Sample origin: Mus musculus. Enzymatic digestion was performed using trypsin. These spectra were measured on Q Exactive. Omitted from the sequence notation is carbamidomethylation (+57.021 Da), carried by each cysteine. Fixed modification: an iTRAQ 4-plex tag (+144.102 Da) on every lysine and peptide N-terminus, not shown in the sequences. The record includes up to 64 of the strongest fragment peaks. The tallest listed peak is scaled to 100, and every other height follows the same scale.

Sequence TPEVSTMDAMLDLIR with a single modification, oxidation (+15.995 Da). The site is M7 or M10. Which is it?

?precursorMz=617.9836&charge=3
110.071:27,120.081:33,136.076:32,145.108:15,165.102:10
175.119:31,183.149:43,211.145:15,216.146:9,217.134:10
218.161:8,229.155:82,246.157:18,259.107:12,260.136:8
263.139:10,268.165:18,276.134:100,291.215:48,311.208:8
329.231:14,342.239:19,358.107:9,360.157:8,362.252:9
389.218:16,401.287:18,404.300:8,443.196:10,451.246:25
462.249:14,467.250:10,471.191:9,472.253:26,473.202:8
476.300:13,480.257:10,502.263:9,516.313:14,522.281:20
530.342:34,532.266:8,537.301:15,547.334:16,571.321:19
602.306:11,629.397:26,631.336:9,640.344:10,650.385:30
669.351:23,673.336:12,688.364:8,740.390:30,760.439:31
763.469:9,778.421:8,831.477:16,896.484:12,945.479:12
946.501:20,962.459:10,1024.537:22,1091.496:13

The site is M7, that is, TPEVSTM(ox)DAMLDLIR. Supporting ion data: y6 at 760.439, y7 at 831.477 and y8 at 946.501. Fit: M7, not M10.

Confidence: confident
Annotation: 145.108 is cleaved tag | 175.119 is y1 | 218.161 is a1 | 246.157 is b1 | 401.287 is y3 | 472.253 is b3 | 516.313 is y4 | 571.321 is b4 | 629.397 is y5 | 640.344 is b5-H2O | 760.439 is y6 | 831.477 is y7 | 946.501 is y8